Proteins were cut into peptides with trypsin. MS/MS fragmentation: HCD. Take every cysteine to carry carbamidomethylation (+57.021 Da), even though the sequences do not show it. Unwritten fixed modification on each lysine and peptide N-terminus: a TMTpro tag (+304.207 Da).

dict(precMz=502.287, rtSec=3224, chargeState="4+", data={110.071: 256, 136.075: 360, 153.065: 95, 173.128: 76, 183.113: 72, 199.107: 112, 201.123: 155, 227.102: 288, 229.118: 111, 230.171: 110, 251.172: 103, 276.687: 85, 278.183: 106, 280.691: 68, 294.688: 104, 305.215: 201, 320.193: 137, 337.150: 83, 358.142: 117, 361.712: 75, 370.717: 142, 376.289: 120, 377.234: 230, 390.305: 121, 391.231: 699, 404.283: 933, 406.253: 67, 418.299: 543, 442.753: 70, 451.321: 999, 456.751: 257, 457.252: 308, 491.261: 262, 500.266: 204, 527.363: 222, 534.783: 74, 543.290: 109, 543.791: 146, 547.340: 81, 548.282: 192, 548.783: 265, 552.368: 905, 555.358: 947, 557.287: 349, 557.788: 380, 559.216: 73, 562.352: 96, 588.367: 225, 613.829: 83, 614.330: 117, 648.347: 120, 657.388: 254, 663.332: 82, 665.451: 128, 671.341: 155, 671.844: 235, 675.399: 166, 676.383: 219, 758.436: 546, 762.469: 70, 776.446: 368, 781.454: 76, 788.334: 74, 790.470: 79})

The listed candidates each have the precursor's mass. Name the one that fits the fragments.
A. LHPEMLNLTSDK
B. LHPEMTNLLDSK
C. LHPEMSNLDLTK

Answer: C (LHPEMSNLDLTK). b and y ions that find a matching peak: 7 for A, 7 for B and 14 for C.

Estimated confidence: very high, 99%
Ion assignments: 451.321 y1 | 552.368 y2 | 276.687 y2 2+ | 665.451 y3 | 418.299 b1 | 555.358 b2 | 278.183 b2 2+ | 781.454 b4 | 391.231 b4 2+ | 456.751 b5 2+ | 500.266 b6 2+ | 557.287 b7 2+ | 613.829 b8 2+ | 671.341 b9 2+ | 762.469 y4-H2O | 491.261 b6-H2O 2+ | 548.282 b7-H2O 2+ | 390.305 a1 | 527.363 a2 | 199.107 int PE-CO | 201.123 int LD-CO | 227.102 int PE | 229.118 int LD | 358.142 int PEM | 559.216 int PEMSN | 110.071 Imm-H | 305.215 whole tag | 557.788 b7 2+ M+1 | 614.330 b8 2+ M+1 | 671.844 b9 2+ M+1